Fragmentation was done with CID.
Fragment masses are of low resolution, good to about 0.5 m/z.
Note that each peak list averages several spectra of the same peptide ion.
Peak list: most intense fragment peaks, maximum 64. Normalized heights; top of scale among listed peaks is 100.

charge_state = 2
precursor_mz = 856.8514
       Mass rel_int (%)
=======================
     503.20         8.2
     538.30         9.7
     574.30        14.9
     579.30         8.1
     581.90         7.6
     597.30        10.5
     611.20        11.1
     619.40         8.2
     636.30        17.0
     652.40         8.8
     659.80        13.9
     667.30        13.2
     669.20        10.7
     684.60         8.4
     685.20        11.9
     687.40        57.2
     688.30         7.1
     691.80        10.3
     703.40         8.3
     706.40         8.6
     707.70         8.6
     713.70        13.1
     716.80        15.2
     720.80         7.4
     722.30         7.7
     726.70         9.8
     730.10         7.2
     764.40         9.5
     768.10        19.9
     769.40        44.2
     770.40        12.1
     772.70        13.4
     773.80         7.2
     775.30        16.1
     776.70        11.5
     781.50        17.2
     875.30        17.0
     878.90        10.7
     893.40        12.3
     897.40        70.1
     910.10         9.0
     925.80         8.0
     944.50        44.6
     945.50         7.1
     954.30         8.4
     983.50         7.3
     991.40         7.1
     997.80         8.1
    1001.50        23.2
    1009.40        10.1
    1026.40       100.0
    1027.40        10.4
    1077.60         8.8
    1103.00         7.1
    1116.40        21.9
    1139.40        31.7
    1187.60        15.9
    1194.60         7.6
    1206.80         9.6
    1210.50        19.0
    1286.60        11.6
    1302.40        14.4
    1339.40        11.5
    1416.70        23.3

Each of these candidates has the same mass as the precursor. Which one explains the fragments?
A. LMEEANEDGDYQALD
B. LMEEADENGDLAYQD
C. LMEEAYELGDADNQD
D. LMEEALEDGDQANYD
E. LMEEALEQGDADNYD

Option: E; peptide: LMEEALEQGDADNYD. For the b and y ions, the match counts are 7 for A, 6 for B, 5 for C, 11 for D and 16 for E.

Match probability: 99%
Marked peaks:
  1026.40 y9
  897.40 y8
  687.40 b6
  944.50 b8
  769.40 y7
  1139.40 y10
  1416.70 b13
  1001.50 b9
  1116.40 b10
  1210.50 y11
  1187.60 b11
  574.30 b5
  770.40 y7+i
  597.30 y5
  1027.40 y9+i
  1009.40 y9-NH3
  503.20 b4
  983.50 b9-H2O
  945.50 b8+i
  688.30 b6+i